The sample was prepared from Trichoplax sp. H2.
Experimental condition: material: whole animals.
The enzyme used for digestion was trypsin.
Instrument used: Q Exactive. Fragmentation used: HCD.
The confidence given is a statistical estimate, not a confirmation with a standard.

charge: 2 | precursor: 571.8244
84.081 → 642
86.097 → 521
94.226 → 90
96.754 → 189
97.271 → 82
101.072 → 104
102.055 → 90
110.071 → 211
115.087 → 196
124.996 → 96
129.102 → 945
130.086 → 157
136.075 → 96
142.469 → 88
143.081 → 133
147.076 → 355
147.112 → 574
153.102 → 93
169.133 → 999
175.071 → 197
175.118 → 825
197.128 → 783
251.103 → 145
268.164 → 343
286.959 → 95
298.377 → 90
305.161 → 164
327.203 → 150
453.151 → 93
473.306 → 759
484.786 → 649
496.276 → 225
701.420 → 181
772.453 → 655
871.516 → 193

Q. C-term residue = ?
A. Lysine [K].

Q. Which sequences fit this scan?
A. SSPVALDPTKK
Reliability: secure, 99%

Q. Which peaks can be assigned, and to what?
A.
129.102 y1-18
473.306 y4
772.453 y7
484.786 y9^2
84.081 immonium K-17
147.112 y1
86.097 immonium L/I
147.076 a2
268.164 int. PVA
496.276 int. PVALD
175.071 b2
871.516 y8
701.420 y6
130.086 y1-17
327.203 int. PTK

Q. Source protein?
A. NADH-cytochrome b5 reductase (TRIADDRAFT_52127, B3RLU5, Trichoplax adhaerens), residues 105 to 115.

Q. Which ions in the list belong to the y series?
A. y1, y4, y6, y7, y8 and y9.

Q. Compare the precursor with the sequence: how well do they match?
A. Theoretical m/z 571.8244; mass error 0.0 ppm.

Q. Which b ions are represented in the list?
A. b2.